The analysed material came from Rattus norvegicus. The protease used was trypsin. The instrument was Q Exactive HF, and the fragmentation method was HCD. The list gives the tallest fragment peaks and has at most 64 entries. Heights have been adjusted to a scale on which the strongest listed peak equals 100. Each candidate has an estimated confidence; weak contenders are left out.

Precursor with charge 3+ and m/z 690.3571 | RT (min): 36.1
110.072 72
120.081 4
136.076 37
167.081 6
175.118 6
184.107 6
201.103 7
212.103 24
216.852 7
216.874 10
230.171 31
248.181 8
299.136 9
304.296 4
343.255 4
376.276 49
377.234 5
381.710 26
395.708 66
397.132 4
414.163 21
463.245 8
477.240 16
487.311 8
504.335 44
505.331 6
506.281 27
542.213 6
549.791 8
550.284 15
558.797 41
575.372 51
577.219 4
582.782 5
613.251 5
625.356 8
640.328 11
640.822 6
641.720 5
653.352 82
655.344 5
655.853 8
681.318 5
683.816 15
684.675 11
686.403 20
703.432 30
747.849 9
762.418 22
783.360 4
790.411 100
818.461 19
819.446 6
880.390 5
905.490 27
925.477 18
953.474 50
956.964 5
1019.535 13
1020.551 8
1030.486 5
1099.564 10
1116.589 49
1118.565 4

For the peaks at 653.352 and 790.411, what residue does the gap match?
For a gap of 137.059, the match is histidine (H), with residue mass 137.059.

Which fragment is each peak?
376.28 -> y_1 +K[TMT6plex] | 504.34 -> y_2 +Q | 575.37 -> y_3 +A | 703.43 -> y_4 +Q | 818.46 -> y_5 +D | 905.49 -> y_6 +S | 1019.54 -> y_7 +N | 1116.59 -> y_8 +P | 558.80 -> y_8(2+) | 640.33 -> y_9(2+) +Y | 506.28 -> b_2 +[TMT6plex]-FE | 653.35 -> b_3 +F | 790.41 -> b_4 +H | 395.71 -> b_4(2+) | 953.47 -> b_5 +Y | 477.24 -> b_5(2+) | 683.82 -> b_9(2+) | 747.85 -> b_10(2+) +Q | 783.36 -> b_11(2+) +A | 487.31 -> y_2-NH3 | 686.40 -> y_4-NH3 | 1099.56 -> y_8-NH3 | 549.79 -> y_8-H2O(2+) | 550.28 -> y_8-NH3(2+) | 625.36 -> a_3 | 762.42 -> a_4 | 925.48 -> a_5 | 684.68 -> prec-NH3(3+) | 184.11 -> internal PN-CO | 212.10 -> internal PN | 299.14 -> internal PNS | 414.16 -> internal PNSD | 110.07 -> imm. H | 120.08 -> imm. F | 136.08 -> imm. Y | 230.17 -> tag ion

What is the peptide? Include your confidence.
[TMT6plex]-FEFHYPNSDQAQK[TMT6plex], 0.99

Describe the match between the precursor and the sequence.
The expected m/z is 690.3546, making the error +3.6 ppm.

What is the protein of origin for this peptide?
Coiled-coil and C2 domain-containing protein 1B (Cc2d1b, Q5FVK6), residues 720 to 732.

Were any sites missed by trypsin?
No site was missed.